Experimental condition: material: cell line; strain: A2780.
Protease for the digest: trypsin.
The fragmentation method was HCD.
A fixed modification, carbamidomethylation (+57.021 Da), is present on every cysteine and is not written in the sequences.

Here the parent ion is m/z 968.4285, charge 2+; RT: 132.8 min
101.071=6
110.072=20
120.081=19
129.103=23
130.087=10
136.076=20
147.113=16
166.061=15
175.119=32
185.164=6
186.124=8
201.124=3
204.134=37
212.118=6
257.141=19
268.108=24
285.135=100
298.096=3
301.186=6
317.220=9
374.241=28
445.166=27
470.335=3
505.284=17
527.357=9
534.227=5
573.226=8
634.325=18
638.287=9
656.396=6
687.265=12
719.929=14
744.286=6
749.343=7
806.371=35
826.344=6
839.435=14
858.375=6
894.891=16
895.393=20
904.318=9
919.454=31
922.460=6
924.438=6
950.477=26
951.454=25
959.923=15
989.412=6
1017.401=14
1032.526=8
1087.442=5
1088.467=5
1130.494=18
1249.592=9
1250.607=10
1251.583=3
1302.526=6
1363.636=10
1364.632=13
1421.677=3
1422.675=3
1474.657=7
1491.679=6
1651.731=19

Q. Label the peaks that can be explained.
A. 101.07 -> imm Q, 110.07 -> imm H, 120.08 -> imm F, 129.10 -> y1-H2O+, 130.09 -> y1-NH3+, 147.11 -> y1+, 186.12 -> y2-H2O+, 204.13 -> y2+, 257.14 -> a2+, 285.14 -> b2+, 298.10 -> HC internal, 317.22 -> y3+, 374.24 -> y4+, 445.17 -> b3+, 505.28 -> y5+, 573.23 -> b4+, 634.33 -> y6+, 687.27 -> b5+, 744.29 -> b6+, 749.34 -> y7+, 806.37 -> y8+, 894.89 -> y16++, 895.39 -> b16++, 904.32 -> b7+, 919.45 -> y9+, 959.92 -> prec-NH3++, 989.41 -> a8+, 1017.40 -> b8+, 1032.53 -> y10+, 1130.49 -> b9+, 1249.59 -> y12+, 1250.61 -> y12+ 13C, 1302.53 -> b11+, 1363.64 -> y13+, 1364.63 -> y13+ 13C, 1474.66 -> y14-NH3+, 1491.68 -> y14+, 1651.73 -> y15+

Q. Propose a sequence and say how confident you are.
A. FHCQNGCILGDEMGLGK [99%]

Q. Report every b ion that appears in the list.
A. b2, b3, b4, b5, b6, b7, b8, b9, b11 and b16.

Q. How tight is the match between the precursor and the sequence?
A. A theoretical m/z of 968.4291 puts the error at -0.7 ppm.

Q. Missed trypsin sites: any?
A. There are none.

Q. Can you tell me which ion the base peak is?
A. Peak m/z 285.135 -> b2+: the first 2 residues (FH), charge 1+.